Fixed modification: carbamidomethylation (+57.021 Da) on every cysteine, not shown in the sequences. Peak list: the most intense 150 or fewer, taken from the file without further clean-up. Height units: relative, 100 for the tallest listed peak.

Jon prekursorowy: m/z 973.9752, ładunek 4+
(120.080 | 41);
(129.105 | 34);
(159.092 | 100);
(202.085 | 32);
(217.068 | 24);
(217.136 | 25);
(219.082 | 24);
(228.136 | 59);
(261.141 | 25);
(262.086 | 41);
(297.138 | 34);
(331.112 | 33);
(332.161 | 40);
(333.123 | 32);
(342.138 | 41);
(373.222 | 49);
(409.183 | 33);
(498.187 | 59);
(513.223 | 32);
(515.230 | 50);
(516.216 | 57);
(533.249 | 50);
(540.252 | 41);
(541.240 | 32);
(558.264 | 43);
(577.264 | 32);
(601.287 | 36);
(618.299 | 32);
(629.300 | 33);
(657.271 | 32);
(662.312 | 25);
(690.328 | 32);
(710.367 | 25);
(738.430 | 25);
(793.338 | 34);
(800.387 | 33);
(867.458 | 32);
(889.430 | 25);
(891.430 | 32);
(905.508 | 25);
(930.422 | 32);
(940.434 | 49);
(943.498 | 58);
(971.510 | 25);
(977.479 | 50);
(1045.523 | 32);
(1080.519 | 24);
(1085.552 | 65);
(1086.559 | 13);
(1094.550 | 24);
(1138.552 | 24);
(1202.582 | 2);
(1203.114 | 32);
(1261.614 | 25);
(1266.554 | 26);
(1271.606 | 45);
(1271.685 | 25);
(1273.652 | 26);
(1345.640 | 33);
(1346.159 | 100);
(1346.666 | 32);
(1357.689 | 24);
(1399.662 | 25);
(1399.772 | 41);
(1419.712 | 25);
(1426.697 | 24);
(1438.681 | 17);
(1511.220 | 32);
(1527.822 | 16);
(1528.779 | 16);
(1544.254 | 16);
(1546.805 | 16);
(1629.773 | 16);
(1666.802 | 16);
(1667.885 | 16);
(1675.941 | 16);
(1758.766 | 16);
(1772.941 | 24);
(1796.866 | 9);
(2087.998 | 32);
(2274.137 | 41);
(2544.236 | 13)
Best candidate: LAM[Oxidation]NSIINGSWGTEESVSDNPFKKGEAFEMFTVIK
P(correct): 90%
Mass error: +0.5 ppm
Share of listed intensity explained: 32%
Bonds covered: 12 of 34
Source protein: Uncharacterized protein lgals4 isoform X3 (lgals4, A0A9R0BDJ3)
Species: Cyprinus carpio
Measured neutral mass: 3891.872 Da
Ion assignments: 120.08 [imm. F], 159.09 [imm. W], 332.16 [b3], 333.12 [internal-AM[Oxidation]N], 373.22 [internal-PFK], 515.23 [b5-H2O], 516.22 [b5-NH3], 533.25 [b5], 629.30 [b6-NH3], 738.43 [y6], 867.46 [y7], 943.50 [y16²⁺], 1085.55 [y9], 1086.56 [y9 M+1], 1271.61 [y11], 1345.64 [y24²⁺], 1438.68 [y25²⁺], 1527.82 [y13], 1758.77 [b32-H2O²⁺], 2088.00 [y18], 2274.14 [y20]

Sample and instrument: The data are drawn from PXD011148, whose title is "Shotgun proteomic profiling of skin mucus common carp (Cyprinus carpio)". Origin (species): Cyprinus carpio. Sample conditions: material: skin mucus; treatment: Ichthyophthirius multifiliis exposure by cohabitation; time: 1 day post-exposure; group: exposed 1 day. Proteins were cut into peptides with trypsin. Note that the instrument was TripleTOF 5600.